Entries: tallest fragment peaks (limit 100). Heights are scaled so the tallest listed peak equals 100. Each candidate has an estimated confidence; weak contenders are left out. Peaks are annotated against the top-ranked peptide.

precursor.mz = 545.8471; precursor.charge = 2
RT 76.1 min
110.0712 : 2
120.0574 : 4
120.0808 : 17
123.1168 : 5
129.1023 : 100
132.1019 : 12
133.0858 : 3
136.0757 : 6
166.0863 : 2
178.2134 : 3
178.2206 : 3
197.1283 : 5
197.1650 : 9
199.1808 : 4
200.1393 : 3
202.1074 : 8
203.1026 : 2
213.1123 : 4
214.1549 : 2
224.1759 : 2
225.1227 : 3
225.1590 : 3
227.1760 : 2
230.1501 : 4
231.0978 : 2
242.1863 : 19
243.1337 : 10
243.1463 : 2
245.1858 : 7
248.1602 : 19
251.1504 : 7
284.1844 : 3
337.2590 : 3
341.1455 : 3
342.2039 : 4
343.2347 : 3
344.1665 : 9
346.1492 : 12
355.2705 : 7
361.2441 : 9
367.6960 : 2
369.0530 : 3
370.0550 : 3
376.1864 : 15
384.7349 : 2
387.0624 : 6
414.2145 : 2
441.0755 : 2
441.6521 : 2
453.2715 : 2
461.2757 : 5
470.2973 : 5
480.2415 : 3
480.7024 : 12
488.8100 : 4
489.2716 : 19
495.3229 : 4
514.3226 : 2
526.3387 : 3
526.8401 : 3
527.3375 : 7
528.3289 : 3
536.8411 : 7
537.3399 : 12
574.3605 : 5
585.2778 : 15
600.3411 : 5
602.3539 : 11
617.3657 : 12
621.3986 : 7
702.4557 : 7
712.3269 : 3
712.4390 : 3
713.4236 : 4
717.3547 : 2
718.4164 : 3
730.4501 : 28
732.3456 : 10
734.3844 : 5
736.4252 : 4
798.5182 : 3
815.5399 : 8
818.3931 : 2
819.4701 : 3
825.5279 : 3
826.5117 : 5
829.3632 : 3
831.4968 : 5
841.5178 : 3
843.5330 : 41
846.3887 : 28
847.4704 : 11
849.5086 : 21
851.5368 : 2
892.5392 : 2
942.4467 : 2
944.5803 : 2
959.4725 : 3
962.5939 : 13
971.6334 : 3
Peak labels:
mz,ion
120.0808,immonium F
224.1759,b2-H2O
225.1590,b2-NH3
230.1501,y2-H2O
242.1863,b2
248.1602,y2
337.2590,b3-H2O
342.2039,int LLD
343.2347,y3-H2O
355.2705,b3
361.2441,y3
376.1864,int LDF
453.2715,b4-NH3
470.2973,b4
489.2716,int LLDF
536.8411,p-H2O++
600.3411,b5-NH3
617.3657,b5
621.3986,y5
702.4557,a6
712.4390,b6-H2O
713.4236,b6-NH3
718.4164,y6-H2O
730.4501,b6
736.4252,y6
815.5399,a7
825.5279,b7-H2O
826.5117,b7-NH3
831.4968,y7-H2O
843.5330,b7
849.5086,y7
944.5803,y8-H2O
962.5939,y8
971.6334,b8
Peptide candidates:
1. KLLDFILKT | 0.99
Elemental formula: C53H91N11O13; Precursor mass error: -0.1 ppm

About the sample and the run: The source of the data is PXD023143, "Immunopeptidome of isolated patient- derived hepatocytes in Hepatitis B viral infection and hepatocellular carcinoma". The sample originates from Homo sapiens. Experimental condition: extract: HLA-I bound peptides (immunoprecipitation). Protease treatment was omitted before the peptides were measured. Peptides were fragmented with HCD and the spectra were recorded on Orbitrap Fusion Lumos.